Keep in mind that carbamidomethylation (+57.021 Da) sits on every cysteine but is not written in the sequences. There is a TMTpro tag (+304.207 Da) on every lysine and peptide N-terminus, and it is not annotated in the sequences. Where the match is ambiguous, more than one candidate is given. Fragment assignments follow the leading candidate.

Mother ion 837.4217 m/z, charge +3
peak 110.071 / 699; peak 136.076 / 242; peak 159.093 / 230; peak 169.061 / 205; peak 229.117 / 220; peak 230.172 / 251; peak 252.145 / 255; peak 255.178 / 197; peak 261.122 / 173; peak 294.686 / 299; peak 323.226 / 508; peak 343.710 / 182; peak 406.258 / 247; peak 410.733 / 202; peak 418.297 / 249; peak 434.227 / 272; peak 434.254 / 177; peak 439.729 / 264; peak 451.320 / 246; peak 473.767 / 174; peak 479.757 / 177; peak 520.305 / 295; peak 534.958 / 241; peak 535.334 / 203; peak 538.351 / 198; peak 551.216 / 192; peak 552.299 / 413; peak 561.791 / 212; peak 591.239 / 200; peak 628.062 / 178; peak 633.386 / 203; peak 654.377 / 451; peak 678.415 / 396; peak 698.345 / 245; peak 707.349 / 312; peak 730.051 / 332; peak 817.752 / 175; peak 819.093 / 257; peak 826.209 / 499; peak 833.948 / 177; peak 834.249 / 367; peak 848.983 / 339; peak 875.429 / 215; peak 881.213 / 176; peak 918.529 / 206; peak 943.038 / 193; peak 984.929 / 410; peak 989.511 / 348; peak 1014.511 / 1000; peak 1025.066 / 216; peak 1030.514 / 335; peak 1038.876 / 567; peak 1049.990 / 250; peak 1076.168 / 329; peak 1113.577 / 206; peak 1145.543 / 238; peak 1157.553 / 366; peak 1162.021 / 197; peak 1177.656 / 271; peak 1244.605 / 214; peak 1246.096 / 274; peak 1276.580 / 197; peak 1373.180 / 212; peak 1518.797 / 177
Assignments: [(451.320, "y1 +K"), (552.299, "y7^2+"), (434.254, "b1 +E"), (1113.577, "b8"), (1244.605, "b9 +M"), (406.258, "a1"), (110.071, "immonium H"), (136.076, "immonium Y")]
Suggested sequence: EFVTGMSGMYHGDLTEK (toss-up)

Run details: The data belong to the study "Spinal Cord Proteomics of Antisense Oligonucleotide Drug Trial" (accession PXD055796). Sample: Homo sapiens. Urea lysis, LysC/trypsin digestion, HLB desalting, TMT labelling with a pooled internal standard per batch, high-pH reversed-phase offline fractionation, nano C18 180-min gradient, data-dependent HCD MS/MS on Orbitrap Astral. Conditions of this sample: run type: fraction series; material: spinal cord tissue; extract: high-pH reversed-phase peptide fraction; fraction: 87. Digestion protease: trypsin. Mass spectrometer Orbitrap Astral, fragmentation HCD.